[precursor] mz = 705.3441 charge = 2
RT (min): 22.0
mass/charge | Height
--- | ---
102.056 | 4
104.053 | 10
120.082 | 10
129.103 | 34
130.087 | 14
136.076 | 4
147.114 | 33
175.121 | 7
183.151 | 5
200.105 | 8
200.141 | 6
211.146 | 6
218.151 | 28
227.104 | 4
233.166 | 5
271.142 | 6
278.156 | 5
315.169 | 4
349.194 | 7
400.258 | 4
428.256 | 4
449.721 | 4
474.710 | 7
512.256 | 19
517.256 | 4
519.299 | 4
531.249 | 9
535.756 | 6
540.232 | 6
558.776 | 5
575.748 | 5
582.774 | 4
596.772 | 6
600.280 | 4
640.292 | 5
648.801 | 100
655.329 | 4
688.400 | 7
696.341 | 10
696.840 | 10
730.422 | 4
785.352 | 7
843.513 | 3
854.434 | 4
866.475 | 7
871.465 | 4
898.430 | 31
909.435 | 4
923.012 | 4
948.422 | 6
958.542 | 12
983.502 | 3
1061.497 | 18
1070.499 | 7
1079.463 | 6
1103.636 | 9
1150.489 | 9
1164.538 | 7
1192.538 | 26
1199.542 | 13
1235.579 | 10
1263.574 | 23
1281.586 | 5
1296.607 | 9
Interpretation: LPESERADYMAK
Est. probability: 99%
Modified residues: none; Calculated monoisotopic mass: 1408.6657 Da; Explained intensity: 72%; Bonds covered: 8 of 11; Protein match: Sulfate adenylyltransferase (sat, A0A8S0WL52); Protein positions: 18-29; Protein's organism: Acididesulfobacillus acetoxydans; Measured neutral mass: 1408.674 Da; Residues the ladder does not order: S4-E5, R6-D8
Labelled peaks:
| m/z | ion |
|---|---|
| 102.06 | imm. E |
| 104.05 | imm. M |
| 129.10 | y1-H2O |
| 130.09 | y1-NH3 |
| 136.08 | imm. Y |
| 147.11 | y1 |
| 183.15 | a2 |
| 200.14 | y2-H2O |
| 211.15 | b2 |
| 218.15 | y2 |
| 227.10 | int. PE |
| 349.19 | y3 |
| 449.72 | b8++ |
| 512.26 | y4 |
| 531.25 | b9++ |
| 535.76 | y9++ |
| 596.77 | b10++ |
| 600.28 | y10++ |
| 640.29 | y11-NH3++ |
| 648.80 | y11++ |
| 696.34 | precursor-H2O++ |
| 696.84 | precursor-NH3++ |
| 854.43 | y7 |
| 898.43 | b8 |
| 1061.50 | b9 |
| 1070.50 | y9 |
| 1164.54 | a10 |
| 1192.54 | b10 |
| 1199.54 | y10 |
| 1235.58 | a11 |
| 1263.57 | b11 |
| 1296.61 | y11 |

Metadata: This one is from Acididesulfobacillus acetoxydans. Conditions of this sample: strain: DSM 29876; material: cells; medium: anoxic basal medium with glycerol and yeast extract; time: mid-exponential phase; treatment: sulfate as electron acceptor (20 mM sulfate). The proteins underwent trypsin digestion. Spectra were recorded on Orbitrap Exploris 480 using HCD fragmentation.